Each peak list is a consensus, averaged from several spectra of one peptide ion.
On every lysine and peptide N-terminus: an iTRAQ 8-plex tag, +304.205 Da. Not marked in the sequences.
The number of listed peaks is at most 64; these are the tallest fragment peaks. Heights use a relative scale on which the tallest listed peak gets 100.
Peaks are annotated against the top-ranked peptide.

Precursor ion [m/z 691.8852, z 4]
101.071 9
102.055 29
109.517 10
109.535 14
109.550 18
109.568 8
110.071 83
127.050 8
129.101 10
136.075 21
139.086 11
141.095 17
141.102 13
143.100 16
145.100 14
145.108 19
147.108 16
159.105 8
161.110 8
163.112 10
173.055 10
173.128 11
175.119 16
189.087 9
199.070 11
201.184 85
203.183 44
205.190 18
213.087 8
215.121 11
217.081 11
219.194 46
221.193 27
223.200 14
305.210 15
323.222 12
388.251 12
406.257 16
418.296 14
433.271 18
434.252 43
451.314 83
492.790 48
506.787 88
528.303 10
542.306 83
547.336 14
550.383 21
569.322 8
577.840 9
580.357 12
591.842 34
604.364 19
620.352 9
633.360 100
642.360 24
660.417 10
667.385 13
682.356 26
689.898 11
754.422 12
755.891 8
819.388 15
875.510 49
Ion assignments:
mz,ion
102.06,E immonium
110.07,H immonium
173.06,int GD
189.09,int ES-CO
199.07,int ES-H2O
217.08,int ES
305.21,whole tag
406.26,a(1)
434.25,b(1)
451.31,y(1)
506.79,b(7)++
542.31,b(8)++
547.34,b(2)
580.36,y(2)
591.84,b(9)++
633.36,b(10)-H2O++
642.36,b(10)++
660.42,b(3)
667.39,y(3)
689.90,b(11)-H2O++
754.42,y(4)
875.51,b(6)
Proposed sequence: ELLSAGHAVTILTVGDESSEK (99%)
Modifications: only the fixed ones
Chemical formula: C106[13C]14H202N30[15N]2O41
Bonds covered: 12 of 20
Protein match: Chloroplast stem-loop binding protein of 41 kDa a, chloroplastic (CSP41A, Q9LYA9)
Organism: Arabidopsis thaliana
Stretches of unproven order: S4-G6, I11-E17

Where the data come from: This sample is of Arabidopsis thaliana origin. For these spectra the fragmentation method was HCD.